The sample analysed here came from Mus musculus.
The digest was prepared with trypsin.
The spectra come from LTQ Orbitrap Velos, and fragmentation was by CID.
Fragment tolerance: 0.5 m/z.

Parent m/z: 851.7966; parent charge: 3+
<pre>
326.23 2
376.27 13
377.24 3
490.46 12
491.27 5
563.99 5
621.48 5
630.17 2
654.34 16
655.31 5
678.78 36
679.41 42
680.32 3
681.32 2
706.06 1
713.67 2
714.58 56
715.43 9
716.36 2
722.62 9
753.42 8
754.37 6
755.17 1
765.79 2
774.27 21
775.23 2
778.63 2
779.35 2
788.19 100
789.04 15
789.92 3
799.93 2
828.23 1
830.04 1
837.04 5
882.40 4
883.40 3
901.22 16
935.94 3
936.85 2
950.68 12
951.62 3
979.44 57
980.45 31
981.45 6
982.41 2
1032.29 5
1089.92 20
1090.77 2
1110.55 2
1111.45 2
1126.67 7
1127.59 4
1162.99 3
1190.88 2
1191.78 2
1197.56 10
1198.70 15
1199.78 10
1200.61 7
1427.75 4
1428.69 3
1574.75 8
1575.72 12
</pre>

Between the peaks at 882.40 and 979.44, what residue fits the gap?
Delta = 97.04; match: proline (P) (residue mass 97.05).

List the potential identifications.
(tmt)-K(tmt)QLGC(nem)QDAFPEVYDK(tmt)
Confidence: confident, 99%

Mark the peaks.
y1 = 376.27, y3 = 654.34, y4 = 753.42, y5 = 882.40, y6 = 979.44, y6^2 = 490.46, y7 = 1126.67, y7^2 = 563.99, y8 = 1197.56, b6^2 = 621.48, b7^2 = 678.78, b8 = 1427.75, b8^2 = 714.58, b9 = 1574.75, b9^2 = 788.19, b11^2 = 901.22, b12^2 = 950.68, b13^2 = 1032.29, b14^2 = 1089.92, y3+i = 655.31, y6+i = 980.45, y7+i = 1127.59, b8+i = 1428.69

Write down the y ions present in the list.
y1, y3, y4, y5, y6, y7 and y8.

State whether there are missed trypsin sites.
Total missed: 1 (after K1).